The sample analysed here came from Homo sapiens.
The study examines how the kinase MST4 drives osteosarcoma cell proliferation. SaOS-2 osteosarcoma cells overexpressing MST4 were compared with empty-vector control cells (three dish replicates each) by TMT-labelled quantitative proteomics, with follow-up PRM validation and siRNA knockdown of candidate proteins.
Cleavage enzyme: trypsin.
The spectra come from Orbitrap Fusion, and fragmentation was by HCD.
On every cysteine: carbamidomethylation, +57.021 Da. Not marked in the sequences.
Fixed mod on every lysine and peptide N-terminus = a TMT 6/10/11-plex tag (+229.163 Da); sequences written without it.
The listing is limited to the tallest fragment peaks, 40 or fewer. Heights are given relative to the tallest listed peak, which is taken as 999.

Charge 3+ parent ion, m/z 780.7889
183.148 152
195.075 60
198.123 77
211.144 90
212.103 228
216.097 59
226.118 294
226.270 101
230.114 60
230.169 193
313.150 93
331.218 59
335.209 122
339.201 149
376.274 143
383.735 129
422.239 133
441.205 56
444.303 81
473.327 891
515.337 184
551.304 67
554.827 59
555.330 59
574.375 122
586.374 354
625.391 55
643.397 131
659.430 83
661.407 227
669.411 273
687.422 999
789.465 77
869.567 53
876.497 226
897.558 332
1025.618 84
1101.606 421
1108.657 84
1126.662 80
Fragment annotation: 376.274: y1 +K; 473.327: y2 +P; 574.375: y3 +T; 661.407: y4 +S; 789.465: y5 +Q; 876.497: y6 +S; 1101.606: y8 +PQ; 551.304: y8(2+); 331.218: b1 +T; 444.303: b2 +I; 515.337: b3 +A; 586.374: b4 +A; 687.422: b5 +T; 897.558: b7 +PI; 1025.618: b8 +Q; 1126.662: b9 +T; 643.397: y4-18; 669.411: b5-18; 1108.657: b9-18; 659.430: a5; 869.567: a7; 183.148: int(PI-28); 198.123: int(PQ-28); 211.144: int(PI); 212.103: int(QT-18); 216.097: int(QS); 226.118: int(PQ); 230.114: int(QT); 313.150: int(PQS); 339.201: int(PIQ); 441.205: int(PQSQ); 230.169: intact tag
Peptide: TIAATPIQTLPQSQSTPK (0.99)
Modified residues: only the fixed ones; Elemental formula: C98[13C]8H180N24[15N]2O32; Calculated mass: 2339.3466 Da; Precursor mass error: -0.7 ppm; Source protein: POU domain, class 2, transcription factor 1 (POU2F1, P14859); Protein's organism: Homo sapiens; Measured neutral mass: 2339.345 Da; Order not fixed by the main ion series: P6-I7, P11-Q12